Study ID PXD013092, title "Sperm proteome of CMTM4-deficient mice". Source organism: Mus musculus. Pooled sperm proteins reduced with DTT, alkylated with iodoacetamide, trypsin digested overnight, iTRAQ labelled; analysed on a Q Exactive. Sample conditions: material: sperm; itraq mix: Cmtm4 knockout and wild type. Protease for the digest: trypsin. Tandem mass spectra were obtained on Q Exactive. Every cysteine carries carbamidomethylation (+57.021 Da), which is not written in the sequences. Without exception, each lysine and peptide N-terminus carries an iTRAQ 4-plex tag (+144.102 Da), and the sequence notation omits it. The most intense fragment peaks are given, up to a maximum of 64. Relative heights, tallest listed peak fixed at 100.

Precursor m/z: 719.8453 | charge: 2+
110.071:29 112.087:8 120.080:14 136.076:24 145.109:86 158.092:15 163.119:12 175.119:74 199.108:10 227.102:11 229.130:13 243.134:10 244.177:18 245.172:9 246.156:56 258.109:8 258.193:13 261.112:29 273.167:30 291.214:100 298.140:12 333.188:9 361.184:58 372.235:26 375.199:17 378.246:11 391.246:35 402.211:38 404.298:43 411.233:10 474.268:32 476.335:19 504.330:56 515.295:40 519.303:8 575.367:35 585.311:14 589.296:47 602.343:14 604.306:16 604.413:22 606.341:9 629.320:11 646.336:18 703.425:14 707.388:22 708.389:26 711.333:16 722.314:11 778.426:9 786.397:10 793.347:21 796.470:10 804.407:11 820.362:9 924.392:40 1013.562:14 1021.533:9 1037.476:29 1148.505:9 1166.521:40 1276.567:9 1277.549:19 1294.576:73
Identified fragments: [(145.11, "whole tag"), (175.12, "y1"), (246.16, "y2"), (924.39, "y8"), (515.30, "b3"), (1166.52, "y10"), (402.21, "b2"), (273.17, "b1"), (1037.48, "y9"), (793.35, "y7"), (646.34, "b4"), (375.20, "y3"), (711.33, "p-NH3++"), (158.09, "y1-NH3"), (229.13, "y2-NH3"), (804.41, "b6"), (722.31, "y6"), (786.40, "b6-H2O"), (1148.51, "y10-H2O"), (245.17, "a1"), (112.09, "Imm-R-NH3")]
ID: QELMASMEEAR [0.99]
Mods: only the fixed ones | Monoisotopic mass: 1437.6714 Da | Precursor mass error: +3.2 ppm | Cleavages seen: 9 of 10 | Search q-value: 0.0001 | From protein: Plectin (Plec, Q9QXS1) | Residues the ladder does not order: M7-E8